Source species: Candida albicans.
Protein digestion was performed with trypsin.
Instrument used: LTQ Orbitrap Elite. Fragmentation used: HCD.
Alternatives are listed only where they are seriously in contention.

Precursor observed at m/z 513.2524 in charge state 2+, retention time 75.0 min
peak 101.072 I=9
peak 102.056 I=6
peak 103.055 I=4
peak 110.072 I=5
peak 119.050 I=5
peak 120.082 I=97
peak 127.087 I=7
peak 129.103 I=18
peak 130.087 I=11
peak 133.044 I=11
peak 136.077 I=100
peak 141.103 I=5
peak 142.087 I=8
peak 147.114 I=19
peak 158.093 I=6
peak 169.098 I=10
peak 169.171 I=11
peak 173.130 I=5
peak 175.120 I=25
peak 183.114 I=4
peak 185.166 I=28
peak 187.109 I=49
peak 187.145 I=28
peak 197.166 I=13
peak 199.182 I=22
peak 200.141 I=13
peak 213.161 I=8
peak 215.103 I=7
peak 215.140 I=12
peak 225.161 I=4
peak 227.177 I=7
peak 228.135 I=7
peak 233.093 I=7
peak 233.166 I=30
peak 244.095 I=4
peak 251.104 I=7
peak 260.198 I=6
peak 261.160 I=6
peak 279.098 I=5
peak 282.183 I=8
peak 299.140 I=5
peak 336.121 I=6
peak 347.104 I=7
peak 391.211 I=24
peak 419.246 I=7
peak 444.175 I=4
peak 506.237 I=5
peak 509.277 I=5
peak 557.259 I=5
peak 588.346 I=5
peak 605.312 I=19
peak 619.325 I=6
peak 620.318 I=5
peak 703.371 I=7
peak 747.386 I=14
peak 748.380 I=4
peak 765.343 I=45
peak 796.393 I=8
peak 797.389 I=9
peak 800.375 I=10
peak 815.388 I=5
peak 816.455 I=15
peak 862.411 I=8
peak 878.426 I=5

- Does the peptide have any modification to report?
  Yes, carbamidomethylation on C3.

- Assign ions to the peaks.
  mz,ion
175.120,y1
419.246,y3
605.312,y5
765.343,y6
878.426,y7
261.160,b2
158.093,y1-NH3
233.166,a2
347.104,int(C[Carbamidomethyl]GE)
102.056,imm E
120.082,imm F
133.044,imm C(cam)

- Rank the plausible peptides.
  FLC[Carbamidomethyl]GELMR - 0.99

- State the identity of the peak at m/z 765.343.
  The peak at m/z 765.343 belongs to y6, i.e. the last 6 residues (CGELMR), charge 1+.

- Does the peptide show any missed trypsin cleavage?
  No missed cleavages.